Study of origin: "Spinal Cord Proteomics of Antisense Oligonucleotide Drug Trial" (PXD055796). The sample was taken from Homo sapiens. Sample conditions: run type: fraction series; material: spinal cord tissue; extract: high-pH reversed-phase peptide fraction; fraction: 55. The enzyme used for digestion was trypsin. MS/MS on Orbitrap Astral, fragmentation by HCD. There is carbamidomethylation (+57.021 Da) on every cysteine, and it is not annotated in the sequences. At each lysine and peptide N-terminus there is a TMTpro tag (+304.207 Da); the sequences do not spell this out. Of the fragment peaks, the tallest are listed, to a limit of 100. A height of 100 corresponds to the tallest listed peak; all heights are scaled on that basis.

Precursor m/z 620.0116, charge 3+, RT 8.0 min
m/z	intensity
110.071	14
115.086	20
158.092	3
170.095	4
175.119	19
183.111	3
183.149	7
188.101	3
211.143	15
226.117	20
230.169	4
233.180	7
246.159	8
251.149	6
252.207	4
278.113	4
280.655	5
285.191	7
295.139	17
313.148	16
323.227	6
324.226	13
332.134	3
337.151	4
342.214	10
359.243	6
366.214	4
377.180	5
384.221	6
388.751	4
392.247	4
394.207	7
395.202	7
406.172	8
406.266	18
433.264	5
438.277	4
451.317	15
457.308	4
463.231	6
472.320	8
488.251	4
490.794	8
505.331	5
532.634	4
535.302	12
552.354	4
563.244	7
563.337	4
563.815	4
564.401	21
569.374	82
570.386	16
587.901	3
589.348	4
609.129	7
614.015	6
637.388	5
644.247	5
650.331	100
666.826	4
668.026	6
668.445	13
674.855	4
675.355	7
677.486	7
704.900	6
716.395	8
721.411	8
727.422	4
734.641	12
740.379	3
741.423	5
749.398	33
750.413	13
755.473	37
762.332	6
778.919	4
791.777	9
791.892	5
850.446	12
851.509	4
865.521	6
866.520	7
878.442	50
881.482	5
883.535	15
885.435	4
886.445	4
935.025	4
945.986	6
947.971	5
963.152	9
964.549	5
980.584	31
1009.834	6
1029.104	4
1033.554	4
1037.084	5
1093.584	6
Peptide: TEDVEPQSVPLLAR 0.99
Modified residues: only the fixed ones | Formula: C75[13C]7H137N19[15N]2O27 | Share of listed intensity explained: 58% | Bonds covered: 13 of 13 | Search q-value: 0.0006 | Protein match: Receptor-type tyrosine-protein phosphatase alpha (PTPRA, P18433) | Location: 197-210
Fragment annotation: {"175.119": "y1", "246.159": "y2", "359.243": "y3", "472.320": "y4", "569.374": "y5", "285.191": "y5^2", "668.445": "y6", "755.473": "y7", "883.535": "y8", "980.584": "y9", "490.794": "y9^2", "406.266": "b1", "535.302": "b2", "650.331": "b3", "749.398": "b4", "878.442": "b5", "158.092": "y1-NH3", "342.214": "y3-NH3", "552.354": "y5-NH3", "865.521": "y8-H2O", "866.520": "y8-NH3", "433.264": "y8-H2O^2", "850.446": "a5", "614.015": "parent-H2O^3", "183.149": "int. PL-CO", "211.143": "int. PL", "226.117": "int. PQ", "295.139": "int. PQS-H2O", "313.148": "int. PQS", "324.226": "int. PLL"}